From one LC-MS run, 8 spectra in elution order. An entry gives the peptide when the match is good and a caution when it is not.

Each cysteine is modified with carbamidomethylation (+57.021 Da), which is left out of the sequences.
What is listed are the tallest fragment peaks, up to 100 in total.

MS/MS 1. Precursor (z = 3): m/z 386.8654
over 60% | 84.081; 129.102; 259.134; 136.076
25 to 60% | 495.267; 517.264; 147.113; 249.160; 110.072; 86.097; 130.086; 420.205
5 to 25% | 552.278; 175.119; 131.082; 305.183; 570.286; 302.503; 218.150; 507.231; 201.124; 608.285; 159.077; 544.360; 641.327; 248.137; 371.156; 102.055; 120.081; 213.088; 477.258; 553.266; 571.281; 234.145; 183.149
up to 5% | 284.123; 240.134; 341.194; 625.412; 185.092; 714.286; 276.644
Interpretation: KQEPSAPDASK picked at isotope +1
Confidence: 99%
Peak annotations: [(84.081, "immonium K-NH3"), (129.102, "y1-H2O"), (259.134, "y5^2"), (517.264, "y5"), (147.113, "y1"), (130.086, "y1-NH3"), (420.205, "y4"), (552.278, "b5-H2O"), (305.183, "y3"), (570.286, "b5"), (641.327, "b6"), (371.156, "internal-SAPD"), (102.055, "immonium E"), (120.081, "b2-H2O^2"), (553.266, "b5-NH3"), (571.281, "y6-NH3"), (234.145, "y2"), (284.123, "internal-APD"), (240.134, "b2-NH3"), (185.092, "b3-NH3^2"), (276.644, "b5-H2O^2")]

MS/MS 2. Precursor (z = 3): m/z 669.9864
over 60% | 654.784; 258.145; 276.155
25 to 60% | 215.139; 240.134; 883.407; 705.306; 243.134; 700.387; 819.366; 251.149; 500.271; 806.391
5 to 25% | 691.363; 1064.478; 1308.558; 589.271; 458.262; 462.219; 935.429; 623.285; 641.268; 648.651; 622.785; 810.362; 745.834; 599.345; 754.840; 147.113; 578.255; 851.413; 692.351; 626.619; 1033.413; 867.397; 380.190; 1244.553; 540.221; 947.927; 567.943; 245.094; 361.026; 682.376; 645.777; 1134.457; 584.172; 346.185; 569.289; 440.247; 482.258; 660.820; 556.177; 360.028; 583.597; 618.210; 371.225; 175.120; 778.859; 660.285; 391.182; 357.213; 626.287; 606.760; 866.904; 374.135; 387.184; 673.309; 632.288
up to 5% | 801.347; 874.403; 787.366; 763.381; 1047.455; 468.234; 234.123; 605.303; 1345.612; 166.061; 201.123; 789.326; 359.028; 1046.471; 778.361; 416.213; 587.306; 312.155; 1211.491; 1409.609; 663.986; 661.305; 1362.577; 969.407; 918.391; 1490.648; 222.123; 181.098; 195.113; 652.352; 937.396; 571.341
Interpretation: IDSMRM[+15.9949]DSTTGPTPVAGGPV picked at isotope +3
Confidence: 20%
Lower-ranked matches: IDSM[+15.9949]RMDSTTGPTPVAGGPV picked at isotope +3 (prob. 20%); another sequence or form (prob. 60%)
Too few site-determining ions to place the modification firmly.
Peak annotations (best match): [(654.784, "b12^2"), (215.139, "y2"), (705.306, "b13^2"), (1308.558, "b12"), (935.429, "b19-H2O^2"), (867.397, "b17^2"), (1244.553, "b12-CH4SO"), (645.777, "b12-H2O^2"), (1345.612, "b13-CH4SO"), (201.123, "a2"), (1409.609, "b13")]

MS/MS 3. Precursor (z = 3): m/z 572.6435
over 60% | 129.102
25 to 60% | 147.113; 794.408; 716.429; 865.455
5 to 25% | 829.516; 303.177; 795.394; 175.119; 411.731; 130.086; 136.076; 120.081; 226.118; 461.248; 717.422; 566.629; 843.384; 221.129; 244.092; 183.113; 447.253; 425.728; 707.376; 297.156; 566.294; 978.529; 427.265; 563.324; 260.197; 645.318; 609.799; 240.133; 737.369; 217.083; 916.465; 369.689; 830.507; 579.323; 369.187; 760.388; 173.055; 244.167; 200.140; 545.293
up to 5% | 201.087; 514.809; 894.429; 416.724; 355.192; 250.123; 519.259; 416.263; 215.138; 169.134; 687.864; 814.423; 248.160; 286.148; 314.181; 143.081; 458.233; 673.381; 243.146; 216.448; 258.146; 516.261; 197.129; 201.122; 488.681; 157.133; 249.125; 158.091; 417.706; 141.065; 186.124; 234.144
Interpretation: EDRKAHLASQYLQR picked at isotope +1
Confidence: 99%
Peak annotations: [(794.408, "y6"), (865.455, "y7"), (303.177, "y2"), (175.119, "y1"), (136.076, "immonium Y"), (461.248, "b8^2"), (566.629, "p-NH3^3"), (425.728, "b7^2"), (707.376, "y5"), (566.294, "p-H2O^3"), (978.529, "y8"), (737.369, "b6"), (217.083, "a2"), (369.689, "b6^2+i"), (579.323, "y4"), (369.187, "b6^2"), (416.724, "b7-H2O^2"), (416.263, "y3"), (286.148, "y2-NH3"), (158.091, "y1-NH3")]

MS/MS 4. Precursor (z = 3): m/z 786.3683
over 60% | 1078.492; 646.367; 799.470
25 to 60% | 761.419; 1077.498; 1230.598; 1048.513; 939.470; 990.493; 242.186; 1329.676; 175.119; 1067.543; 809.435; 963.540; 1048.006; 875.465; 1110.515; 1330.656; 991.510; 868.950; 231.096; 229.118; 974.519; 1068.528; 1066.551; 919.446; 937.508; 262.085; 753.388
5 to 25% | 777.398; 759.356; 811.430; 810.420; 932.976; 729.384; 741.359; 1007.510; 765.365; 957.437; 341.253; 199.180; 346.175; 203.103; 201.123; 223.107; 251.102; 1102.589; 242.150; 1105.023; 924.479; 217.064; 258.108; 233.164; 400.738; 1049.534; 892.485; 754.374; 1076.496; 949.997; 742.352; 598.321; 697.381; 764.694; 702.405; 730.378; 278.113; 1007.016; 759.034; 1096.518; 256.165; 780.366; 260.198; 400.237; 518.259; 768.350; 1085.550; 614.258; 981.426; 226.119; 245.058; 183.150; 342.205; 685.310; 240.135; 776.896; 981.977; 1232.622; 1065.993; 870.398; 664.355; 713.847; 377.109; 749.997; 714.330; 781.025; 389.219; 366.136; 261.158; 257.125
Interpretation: M[+15.9949]NDDQDNEALKEKYPNLFR picked at isotope +1
Confidence: 99%
Peak annotations: [(646.367, "y5"), (1048.513, "y17^2+i"), (990.493, "y16^2"), (175.119, "y1"), (809.435, "y6"), (1048.006, "y17^2"), (868.950, "y14^2"), (1066.551, "y8"), (937.508, "y7"), (262.085, "b2"), (811.430, "y13^2"), (932.976, "y15^2"), (1105.023, "y18^2"), (924.479, "y15-NH3^2"), (1049.534, "y8-NH3"), (764.694, "p-CH4SO^3"), (1096.518, "y18-NH3^2"), (780.366, "p-NH3^3"), (518.259, "internal-EKYP"), (245.058, "b2-NH3"), (981.977, "y16-NH3^2"), (377.109, "b3"), (389.219, "internal-KYP")]

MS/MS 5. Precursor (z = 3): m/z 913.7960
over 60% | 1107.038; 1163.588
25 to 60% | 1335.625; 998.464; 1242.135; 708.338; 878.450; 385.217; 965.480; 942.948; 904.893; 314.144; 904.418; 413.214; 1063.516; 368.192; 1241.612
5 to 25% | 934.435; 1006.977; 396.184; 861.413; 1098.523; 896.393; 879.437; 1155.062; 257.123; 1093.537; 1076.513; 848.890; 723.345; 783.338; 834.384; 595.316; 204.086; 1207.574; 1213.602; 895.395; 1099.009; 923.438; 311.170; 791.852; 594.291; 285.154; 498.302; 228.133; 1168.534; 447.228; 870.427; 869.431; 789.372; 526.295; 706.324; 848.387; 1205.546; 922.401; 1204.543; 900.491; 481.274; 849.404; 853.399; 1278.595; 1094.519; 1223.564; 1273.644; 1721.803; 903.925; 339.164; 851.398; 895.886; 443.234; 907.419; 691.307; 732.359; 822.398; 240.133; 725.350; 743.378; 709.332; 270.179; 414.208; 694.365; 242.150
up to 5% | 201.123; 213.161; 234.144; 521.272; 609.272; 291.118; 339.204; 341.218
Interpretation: AGQGVISLQYGSNKGANQSGINFGNTR picked at isotope +1
Confidence: 99%
Peak annotations: [(1107.038, "y21^2"), (1163.588, "y22^2"), (1335.625, "y13"), (998.464, "y19-NH3^2"), (708.338, "y6"), (878.450, "y8"), (385.217, "a5"), (965.480, "y9"), (942.948, "y18^2"), (314.144, "b4"), (413.214, "b5"), (1063.516, "y20^2"), (1241.612, "y24^2"), (934.435, "y18-NH3^2"), (1006.977, "y19^2"), (396.184, "b5-NH3"), (861.413, "y17^2"), (1098.523, "y21-NH3^2"), (1155.062, "y22-NH3^2"), (257.123, "b3"), (1093.537, "y10"), (1076.513, "y10-NH3"), (595.316, "b7-H2O"), (1207.574, "y11"), (594.291, "y5"), (285.154, "internal-QGV"), (498.302, "a6"), (228.133, "internal-IN"), (447.228, "y4"), (789.372, "y15^2"), (526.295, "b6"), (1278.595, "y12"), (1223.564, "b25-NH3^2"), (1273.644, "b26-H2O^2"), (1721.803, "y17"), (691.307, "y6-NH3"), (732.359, "y14^2"), (270.179, "internal-GVI"), (242.150, "internal-LQ"), (201.123, "internal-IS")]

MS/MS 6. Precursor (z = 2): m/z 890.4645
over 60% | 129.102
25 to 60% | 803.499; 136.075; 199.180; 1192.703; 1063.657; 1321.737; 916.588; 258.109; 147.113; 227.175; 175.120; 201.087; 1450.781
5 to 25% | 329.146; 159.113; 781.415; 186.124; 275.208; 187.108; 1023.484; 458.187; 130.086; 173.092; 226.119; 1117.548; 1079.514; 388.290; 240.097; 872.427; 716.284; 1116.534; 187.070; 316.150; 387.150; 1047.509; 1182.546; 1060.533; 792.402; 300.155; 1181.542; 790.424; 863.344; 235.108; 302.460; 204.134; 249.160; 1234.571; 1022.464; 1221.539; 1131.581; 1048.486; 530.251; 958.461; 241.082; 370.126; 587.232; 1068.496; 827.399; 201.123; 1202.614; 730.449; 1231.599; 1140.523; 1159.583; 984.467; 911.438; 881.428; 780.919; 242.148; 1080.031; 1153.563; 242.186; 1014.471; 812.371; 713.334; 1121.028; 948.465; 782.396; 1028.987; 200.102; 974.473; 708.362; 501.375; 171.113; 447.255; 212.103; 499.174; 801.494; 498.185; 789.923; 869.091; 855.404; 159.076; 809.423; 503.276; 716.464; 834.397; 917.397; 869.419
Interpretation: AEQEEEFISNTLLKK picked at isotope +1
Confidence: 99%
Peak annotations: [(129.102, "y1-H2O"), (803.499, "y7"), (1192.703, "y10"), (1063.657, "y9"), (1321.737, "y11"), (916.588, "y8"), (147.113, "y1"), (201.087, "b2"), (1450.781, "y12"), (329.146, "b3"), (781.415, "y13-NH3^2"), (275.208, "y2"), (458.187, "b4"), (130.086, "y1-NH3"), (173.092, "a2"), (388.290, "y3"), (716.284, "b6"), (387.150, "internal-EQE"), (790.424, "y13^2+i"), (863.344, "b7"), (587.232, "b5"), (780.919, "y13-H2O^2"), (501.375, "y4"), (789.923, "y13^2"), (716.464, "y6")]

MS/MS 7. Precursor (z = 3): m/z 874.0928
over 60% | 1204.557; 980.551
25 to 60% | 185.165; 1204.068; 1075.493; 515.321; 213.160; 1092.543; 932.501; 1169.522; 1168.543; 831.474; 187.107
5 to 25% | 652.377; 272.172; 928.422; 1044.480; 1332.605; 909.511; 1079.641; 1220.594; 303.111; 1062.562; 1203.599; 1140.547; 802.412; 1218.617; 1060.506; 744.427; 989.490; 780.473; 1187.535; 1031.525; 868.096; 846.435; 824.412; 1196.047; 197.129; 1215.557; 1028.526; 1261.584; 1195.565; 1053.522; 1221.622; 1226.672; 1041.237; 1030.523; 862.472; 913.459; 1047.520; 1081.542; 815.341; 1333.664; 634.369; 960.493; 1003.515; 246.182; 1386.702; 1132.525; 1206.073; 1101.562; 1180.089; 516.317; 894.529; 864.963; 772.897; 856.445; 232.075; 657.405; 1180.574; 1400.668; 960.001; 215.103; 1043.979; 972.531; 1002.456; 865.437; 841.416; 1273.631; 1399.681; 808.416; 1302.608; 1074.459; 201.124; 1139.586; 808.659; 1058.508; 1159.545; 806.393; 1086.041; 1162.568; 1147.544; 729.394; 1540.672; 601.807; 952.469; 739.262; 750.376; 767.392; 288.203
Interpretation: DVSFDHNLFGTCFVAEKHPATVK picked at isotope +1
Confidence: 99%
Peak annotations: [(980.551, "y9"), (1075.493, "b9"), (515.321, "y5"), (187.107, "a2"), (652.377, "y6"), (928.422, "b8"), (1044.480, "b18-NH3^2"), (909.511, "y8"), (1079.641, "y10"), (780.473, "y7"), (1187.535, "b21^2"), (868.096, "p-NH3^3"), (846.435, "y15^2"), (1215.557, "b11-H2O"), (1028.526, "y18^2"), (1226.672, "y11"), (815.341, "b7"), (634.369, "y6-H2O"), (246.182, "y2"), (1386.702, "y12"), (1132.525, "b10"), (772.897, "y14^2"), (960.001, "y17^2"), (215.103, "b2"), (1043.979, "b18-H2O^2"), (201.124, "y4-NH3^2"), (1086.041, "y19^2"), (1540.672, "b13")]

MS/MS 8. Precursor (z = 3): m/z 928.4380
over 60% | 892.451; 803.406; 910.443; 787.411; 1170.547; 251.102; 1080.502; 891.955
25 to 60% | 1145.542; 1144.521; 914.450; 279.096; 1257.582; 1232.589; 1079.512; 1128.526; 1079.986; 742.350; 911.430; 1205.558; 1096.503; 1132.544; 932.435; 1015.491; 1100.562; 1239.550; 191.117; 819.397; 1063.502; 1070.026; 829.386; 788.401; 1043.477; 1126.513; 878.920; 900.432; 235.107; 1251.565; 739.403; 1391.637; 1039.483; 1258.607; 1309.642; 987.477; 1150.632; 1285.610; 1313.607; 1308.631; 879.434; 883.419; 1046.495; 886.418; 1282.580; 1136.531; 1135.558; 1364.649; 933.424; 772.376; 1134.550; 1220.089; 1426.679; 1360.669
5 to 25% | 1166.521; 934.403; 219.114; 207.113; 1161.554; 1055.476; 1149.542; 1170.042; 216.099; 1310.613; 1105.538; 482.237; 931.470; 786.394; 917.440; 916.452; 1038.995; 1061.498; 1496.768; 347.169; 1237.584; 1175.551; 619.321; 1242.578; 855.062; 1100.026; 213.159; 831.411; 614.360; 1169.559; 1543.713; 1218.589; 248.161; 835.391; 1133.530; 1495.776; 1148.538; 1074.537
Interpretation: AYHEQLSVSEITNACFEPANQM[+15.9949]VK picked at isotope +1
Confidence: 90%
Peak annotations: [(803.406, "y7"), (910.443, "b8-H2O"), (1144.521, "b10"), (914.450, "y8-H2O"), (1079.512, "y9"), (742.350, "b6"), (911.430, "b8-NH3"), (1132.544, "y20-H2O^2"), (932.435, "y8"), (1015.491, "b9"), (1239.550, "y10"), (829.386, "b7"), (1126.513, "b10-H2O"), (235.107, "b2"), (739.403, "y7-CH4SO"), (1391.637, "p^2"), (772.376, "b14^2"), (207.113, "a2"), (1310.613, "y11"), (786.394, "y7-NH3"), (1061.498, "y9-H2O"), (1175.551, "y10-CH4SO"), (1543.713, "b14")]

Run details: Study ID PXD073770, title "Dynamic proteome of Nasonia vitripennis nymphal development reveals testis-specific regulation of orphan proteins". The sample was sourced from Nasonia vitripennis. The proteins underwent trypsin digestion. Run on Q Exactive HF.